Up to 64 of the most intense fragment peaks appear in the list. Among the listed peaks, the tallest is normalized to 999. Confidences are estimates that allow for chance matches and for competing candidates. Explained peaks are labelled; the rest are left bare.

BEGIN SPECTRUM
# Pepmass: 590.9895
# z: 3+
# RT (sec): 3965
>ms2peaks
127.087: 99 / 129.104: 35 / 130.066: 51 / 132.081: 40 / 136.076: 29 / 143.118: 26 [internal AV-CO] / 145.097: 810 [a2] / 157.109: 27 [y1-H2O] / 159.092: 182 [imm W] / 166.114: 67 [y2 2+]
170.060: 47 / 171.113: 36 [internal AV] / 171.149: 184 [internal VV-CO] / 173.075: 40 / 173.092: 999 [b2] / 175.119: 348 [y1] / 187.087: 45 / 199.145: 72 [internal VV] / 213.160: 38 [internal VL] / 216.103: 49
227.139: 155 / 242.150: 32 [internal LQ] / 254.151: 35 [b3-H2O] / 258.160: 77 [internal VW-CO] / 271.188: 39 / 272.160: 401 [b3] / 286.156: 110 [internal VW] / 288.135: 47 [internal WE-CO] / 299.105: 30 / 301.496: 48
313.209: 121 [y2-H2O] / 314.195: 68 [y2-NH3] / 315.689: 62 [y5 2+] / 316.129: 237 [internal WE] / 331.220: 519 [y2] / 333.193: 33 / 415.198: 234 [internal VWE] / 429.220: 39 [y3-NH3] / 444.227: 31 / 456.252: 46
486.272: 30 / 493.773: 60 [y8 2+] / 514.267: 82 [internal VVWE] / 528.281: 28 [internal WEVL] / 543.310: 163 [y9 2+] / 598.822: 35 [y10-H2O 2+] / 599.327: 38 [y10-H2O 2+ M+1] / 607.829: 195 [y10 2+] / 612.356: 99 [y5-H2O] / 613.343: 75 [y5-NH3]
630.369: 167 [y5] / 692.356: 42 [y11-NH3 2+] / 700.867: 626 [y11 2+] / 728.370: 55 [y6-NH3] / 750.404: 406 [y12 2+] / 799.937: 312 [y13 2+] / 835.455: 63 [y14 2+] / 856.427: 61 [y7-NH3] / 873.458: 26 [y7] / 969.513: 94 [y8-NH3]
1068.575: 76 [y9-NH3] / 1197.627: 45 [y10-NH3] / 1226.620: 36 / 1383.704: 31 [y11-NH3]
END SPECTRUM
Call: TAVVWEVLQDALDRR
Certainty: almost certain
Also possible: none
Formula: C78H127N23O24
Monoisotopic mass: 1769.9424 Da
Precursor error: +2.4 ppm
Matched intensity: 90%
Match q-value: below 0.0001
Precursor neutral mass: 1769.947 Da

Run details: Taxonomy: Streptomyces peucetius subsp. caesius. The digest was prepared with trypsin. Spectra were recorded on Q Exactive HF using HCD fragmentation.